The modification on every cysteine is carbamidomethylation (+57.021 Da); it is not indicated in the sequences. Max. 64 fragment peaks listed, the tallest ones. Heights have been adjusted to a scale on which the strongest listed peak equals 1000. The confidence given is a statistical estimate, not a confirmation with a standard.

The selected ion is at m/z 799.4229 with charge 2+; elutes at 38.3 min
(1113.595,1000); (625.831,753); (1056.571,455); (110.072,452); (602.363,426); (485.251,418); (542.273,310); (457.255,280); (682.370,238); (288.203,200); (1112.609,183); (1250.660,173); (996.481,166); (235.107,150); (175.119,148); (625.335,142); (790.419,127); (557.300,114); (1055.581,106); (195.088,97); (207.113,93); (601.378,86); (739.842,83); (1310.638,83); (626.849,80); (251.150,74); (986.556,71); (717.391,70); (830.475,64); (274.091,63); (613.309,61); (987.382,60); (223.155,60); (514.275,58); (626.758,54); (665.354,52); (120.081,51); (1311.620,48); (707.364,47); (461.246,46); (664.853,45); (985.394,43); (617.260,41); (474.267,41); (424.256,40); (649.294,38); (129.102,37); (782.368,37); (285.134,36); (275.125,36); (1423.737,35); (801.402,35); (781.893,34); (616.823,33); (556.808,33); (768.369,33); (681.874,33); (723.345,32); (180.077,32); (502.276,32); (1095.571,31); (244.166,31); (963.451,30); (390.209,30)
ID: SFLHGPELDKGQ[Deamidated]LR
How sure: almost certain
Mods: deamidation on Q12 | Chemical formula: C71H112N20O22 | Precursor mass error: +3.3 ppm | Matched intensity: 77% | Backbone bonds with an ion: 10 of 13 | From protein: CD70 antigen (CD70, P32970)
Assigned peaks:
175.119 y1
288.203 y2
474.267 y4
602.363 y5
717.391 y6
830.475 y7
1056.571 y9
1113.595 y10
557.300 y10(2+)
1250.660 y11
625.831 y11(2+)
682.370 y12(2+)
235.107 b2
485.251 b4
542.273 b5
768.369 b7
996.481 b9
1310.638 b12
1423.737 b13
1095.571 y10-H2O
616.823 y11-H2O(2+)
207.113 a2
457.255 a4
514.275 a5
790.419 precursor-H2O(2+)
195.088 int HG
223.155 int LH-CO
251.150 int LH
110.072 imm. H
120.081 imm. F

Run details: Source organism: Homo sapiens. Cleavage enzyme: trypsin. Fragmentation was carried out by HCD.